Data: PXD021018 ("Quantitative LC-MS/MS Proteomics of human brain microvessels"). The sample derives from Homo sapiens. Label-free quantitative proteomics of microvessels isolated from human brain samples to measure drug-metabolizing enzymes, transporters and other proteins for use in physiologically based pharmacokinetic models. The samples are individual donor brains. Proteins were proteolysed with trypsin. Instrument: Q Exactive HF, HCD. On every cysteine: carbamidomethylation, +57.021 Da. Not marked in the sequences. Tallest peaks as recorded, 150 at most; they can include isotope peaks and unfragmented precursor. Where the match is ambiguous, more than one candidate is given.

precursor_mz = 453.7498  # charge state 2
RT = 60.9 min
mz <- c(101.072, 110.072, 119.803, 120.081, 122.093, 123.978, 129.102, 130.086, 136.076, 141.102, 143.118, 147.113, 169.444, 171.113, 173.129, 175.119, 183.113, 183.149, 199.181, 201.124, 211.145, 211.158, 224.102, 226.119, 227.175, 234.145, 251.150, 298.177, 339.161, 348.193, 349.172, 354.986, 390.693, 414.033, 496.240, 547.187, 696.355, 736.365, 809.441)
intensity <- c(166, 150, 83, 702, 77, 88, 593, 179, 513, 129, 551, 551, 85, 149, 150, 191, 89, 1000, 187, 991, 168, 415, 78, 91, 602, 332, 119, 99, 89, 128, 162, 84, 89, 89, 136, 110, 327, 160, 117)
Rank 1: PLSLFDSK
Estimated confidence: near certain, 99%
Modifications: none
Monoisotopic mass: 905.4858 Da
Error: -0.9 ppm
Bond coverage: 7 of 7
Protein: Rab3 GTPase-activating protein non-catalytic subunit (RAB3GAP2, Q9H2M9)
Protein positions: 1178-1185
Observed mass: 905.485 Da
Residues the ladder does not order: none
Fragment ions:
147.113 y1
234.145 y2
349.172 y3
496.240 y4
696.355 y6
809.441 y7
211.145 b2
298.177 b3
129.102 y1-H2O
130.086 y1-NH3
183.149 a2
348.193 int(SLF)
120.081 imm F